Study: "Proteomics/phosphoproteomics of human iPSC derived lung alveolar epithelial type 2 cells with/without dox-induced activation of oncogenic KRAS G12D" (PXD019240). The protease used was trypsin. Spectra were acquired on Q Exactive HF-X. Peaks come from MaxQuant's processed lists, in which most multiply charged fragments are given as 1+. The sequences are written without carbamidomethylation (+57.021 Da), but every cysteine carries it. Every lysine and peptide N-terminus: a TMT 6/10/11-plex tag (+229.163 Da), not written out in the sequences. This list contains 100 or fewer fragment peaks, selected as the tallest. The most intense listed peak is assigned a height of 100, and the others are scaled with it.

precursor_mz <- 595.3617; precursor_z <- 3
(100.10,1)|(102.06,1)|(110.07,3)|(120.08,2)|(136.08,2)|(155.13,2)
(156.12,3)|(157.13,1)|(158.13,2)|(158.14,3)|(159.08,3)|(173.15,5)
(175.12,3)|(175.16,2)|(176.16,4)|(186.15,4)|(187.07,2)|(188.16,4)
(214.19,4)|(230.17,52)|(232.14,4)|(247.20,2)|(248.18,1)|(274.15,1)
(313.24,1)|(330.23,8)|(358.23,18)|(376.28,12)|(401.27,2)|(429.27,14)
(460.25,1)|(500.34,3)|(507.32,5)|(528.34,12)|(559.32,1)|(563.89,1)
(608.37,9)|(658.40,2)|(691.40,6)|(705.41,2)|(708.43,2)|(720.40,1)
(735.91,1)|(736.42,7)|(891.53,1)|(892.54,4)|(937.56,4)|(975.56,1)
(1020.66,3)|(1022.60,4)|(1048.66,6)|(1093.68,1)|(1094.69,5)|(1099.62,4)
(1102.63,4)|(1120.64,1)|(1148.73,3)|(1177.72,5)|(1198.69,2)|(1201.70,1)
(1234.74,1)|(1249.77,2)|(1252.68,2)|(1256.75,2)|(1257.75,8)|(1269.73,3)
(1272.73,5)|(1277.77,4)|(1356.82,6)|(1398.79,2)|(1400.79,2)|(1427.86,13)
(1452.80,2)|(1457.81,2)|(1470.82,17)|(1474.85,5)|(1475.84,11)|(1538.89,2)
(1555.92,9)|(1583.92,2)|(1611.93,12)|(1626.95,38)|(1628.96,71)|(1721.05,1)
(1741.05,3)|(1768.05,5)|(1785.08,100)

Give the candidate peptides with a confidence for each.
1) QAVYKQTMK	near certain

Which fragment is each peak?
y1+ (376.28), y2+ (507.32), y3+ (608.37), y4+ (736.42), y5+ (1093.68), y6+ (1256.75), b1+ (358.23), b2+ (429.27), b3+ (528.34), b4+ (691.40), b5+ (1048.66), b7+ (1277.77), a1+ (330.23), a2+ (401.27), a3+ (500.34), a5+ (1020.66), a7+ (1249.77), precursor++ (892.54), imm(Y) (136.08), cleaved tag (230.17)

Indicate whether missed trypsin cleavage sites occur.
1, on the C-terminal side of K5.

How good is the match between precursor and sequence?
A theoretical m/z of 595.3618 puts the error at -0.1 ppm.